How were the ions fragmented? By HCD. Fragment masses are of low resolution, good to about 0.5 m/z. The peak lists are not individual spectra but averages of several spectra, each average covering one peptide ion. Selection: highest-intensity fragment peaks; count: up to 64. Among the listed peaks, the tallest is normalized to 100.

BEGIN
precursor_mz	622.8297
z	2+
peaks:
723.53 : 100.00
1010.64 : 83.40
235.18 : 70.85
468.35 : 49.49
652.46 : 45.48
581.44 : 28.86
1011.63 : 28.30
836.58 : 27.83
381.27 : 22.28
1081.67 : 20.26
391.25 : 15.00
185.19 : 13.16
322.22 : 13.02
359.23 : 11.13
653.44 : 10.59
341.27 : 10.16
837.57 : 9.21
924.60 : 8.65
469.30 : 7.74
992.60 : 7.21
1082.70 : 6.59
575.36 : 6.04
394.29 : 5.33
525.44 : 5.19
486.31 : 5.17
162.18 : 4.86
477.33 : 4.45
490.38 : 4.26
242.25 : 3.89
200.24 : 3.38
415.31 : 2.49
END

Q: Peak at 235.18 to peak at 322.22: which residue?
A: Delta = 87.04; match: serine (S) (residue mass 87.03).

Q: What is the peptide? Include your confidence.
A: YASSIAALSFSK 0.99

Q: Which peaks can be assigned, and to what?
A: y7 at 723.53, y10 at 1010.64, b2 at 235.18, y4 at 468.35, y6 at 652.46, y5 at 581.44, b10 at 1011.63, y8 at 836.58, y3 at 381.27, y11 at 1081.67, b4-H2O at 391.25, b3 at 322.22, y6 iso1 at 653.44, y8 iso1 at 837.57, y4 iso1 at 469.30, y10-H2O at 992.60, y11 iso1 at 1082.70, b6-H2O at 575.36

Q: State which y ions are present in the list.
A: y3, y4, y5, y6, y7, y8, y10 and y11.

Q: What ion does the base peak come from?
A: At m/z 723.53: y7, corresponding to the last 7 residues (AALSFSK), charge 1+.

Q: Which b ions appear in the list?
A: b2, b3 and b10.

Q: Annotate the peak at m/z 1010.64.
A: m/z 1010.64, ion y10, the last 10 residues (SSIAALSFSK), charge 1+.